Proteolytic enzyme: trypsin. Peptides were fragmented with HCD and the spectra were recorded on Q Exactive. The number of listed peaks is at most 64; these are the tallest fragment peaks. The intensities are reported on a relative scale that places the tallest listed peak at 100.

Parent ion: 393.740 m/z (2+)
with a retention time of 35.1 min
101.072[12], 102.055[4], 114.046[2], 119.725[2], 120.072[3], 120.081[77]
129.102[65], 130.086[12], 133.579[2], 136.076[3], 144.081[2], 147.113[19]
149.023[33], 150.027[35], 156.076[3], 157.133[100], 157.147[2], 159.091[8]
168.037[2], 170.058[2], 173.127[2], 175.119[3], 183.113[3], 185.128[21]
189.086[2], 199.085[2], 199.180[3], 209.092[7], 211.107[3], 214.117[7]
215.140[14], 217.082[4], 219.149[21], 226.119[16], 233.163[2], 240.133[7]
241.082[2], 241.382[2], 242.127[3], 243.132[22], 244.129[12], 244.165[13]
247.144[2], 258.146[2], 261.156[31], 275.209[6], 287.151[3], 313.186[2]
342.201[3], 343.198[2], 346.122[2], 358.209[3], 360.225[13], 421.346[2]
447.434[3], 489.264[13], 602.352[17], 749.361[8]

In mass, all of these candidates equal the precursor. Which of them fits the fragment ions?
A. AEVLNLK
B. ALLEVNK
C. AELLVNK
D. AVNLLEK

B
How many b and y ions match? 2 for A, 6 for B, 3 for C and 1 for D.

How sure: very strong, 98%
Ion assignments:
147.113: y1+ +K
261.156: y2+ +N
360.225: y3+ +V
489.264: y4+ +E
602.352: y5+ +L
185.128: b2+ +AL
129.102: y1-H2O+
130.086: y1-NH3+
244.129: y2-NH3+
343.198: y3-NH3+
157.133: a2+
342.201: int(LEV)
102.055: immonium E